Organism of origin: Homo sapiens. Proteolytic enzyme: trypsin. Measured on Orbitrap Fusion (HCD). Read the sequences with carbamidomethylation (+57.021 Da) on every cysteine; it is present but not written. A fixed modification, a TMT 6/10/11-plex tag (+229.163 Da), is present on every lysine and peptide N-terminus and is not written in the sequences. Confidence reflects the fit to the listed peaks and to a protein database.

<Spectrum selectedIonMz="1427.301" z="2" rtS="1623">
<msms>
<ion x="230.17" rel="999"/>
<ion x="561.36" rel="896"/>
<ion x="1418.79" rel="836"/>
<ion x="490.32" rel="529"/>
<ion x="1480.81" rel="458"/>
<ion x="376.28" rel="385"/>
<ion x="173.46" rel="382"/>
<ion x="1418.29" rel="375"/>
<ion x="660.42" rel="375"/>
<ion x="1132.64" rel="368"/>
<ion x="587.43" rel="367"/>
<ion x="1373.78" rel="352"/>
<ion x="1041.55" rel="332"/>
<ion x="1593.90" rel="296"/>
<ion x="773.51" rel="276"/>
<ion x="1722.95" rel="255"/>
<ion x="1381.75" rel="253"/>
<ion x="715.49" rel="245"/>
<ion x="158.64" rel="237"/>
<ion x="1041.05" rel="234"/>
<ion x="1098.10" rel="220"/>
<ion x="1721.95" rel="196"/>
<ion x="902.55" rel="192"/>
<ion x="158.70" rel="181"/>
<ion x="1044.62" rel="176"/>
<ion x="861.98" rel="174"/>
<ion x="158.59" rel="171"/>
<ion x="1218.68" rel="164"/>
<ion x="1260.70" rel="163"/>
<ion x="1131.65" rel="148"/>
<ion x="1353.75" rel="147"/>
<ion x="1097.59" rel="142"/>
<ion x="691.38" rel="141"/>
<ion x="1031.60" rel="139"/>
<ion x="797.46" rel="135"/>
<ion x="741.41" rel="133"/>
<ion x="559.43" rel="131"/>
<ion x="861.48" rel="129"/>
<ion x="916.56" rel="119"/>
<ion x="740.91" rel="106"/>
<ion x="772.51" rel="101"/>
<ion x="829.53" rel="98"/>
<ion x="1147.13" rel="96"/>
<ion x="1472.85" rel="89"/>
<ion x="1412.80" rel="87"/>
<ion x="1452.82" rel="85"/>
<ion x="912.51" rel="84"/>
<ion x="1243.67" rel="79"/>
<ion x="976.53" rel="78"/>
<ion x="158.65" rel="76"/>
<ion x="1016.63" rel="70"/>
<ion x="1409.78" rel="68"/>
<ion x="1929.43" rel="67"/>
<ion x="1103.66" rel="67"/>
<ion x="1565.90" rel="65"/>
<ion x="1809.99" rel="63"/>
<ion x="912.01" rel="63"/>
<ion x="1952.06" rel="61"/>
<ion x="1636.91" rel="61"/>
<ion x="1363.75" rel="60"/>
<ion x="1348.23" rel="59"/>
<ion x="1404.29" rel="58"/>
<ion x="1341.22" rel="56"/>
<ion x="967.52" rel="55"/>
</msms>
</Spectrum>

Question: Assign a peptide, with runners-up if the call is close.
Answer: KQGGSQSSYVLQTEELVANK
Assignment confidence: 99%
Alternative assignments: none close

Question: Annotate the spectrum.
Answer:
230.17: tag ion
561.36: y3
1418.79: prec-NH3 2+
490.32: y2
1480.81: b10
376.28: y1
1418.29: prec-H2O 2+
660.42: y4
1132.64: y8
587.43: b1
1373.78: y10
1041.55: y17 2+
1593.90: b11
773.51: y5
1722.95: y13
1381.75: b9
715.49: b2
1041.05: b15 2+
1098.10: b16 2+ 13C
1721.95: b12
902.55: y6
1044.62: b6
861.98: y13 2+
1218.68: b8
1260.70: y9
1131.65: b7
1353.75: a9
1097.59: b16 2+
1031.60: y7
797.46: b11 2+
741.41: b10 2+ 13C
559.43: a1
861.48: b12 2+
916.56: b5
740.91: b10 2+
772.51: b3
829.53: b4
1147.13: b17 2+
1472.85: y11
1452.82: a10
912.51: b13 2+ 13C
1243.67: y9-NH3
976.53: b14 2+
1016.63: a6
1103.66: a7
1565.90: a11
1809.99: y14
912.01: b13 2+
1952.06: b14
1363.75: b9-H2O
967.52: b14-H2O 2+

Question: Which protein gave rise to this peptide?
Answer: Semenogelin-1 (SEMG1, P04279), residues 186 to 205.

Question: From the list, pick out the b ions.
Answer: b1, b2, b3, b4, b5, b6, b7, b8, b9, b10, b11, b12, b13, b14, b15, b16 and b17.

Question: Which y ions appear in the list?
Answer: y1, y2, y3, y4, y5, y6, y7, y8, y9, y10, y11, y13, y14 and y17.

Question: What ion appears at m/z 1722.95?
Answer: The peak at m/z 1722.95 is assigned to y13, which represents the last 13 residues (SYVLQTEELVANK), charge 1+.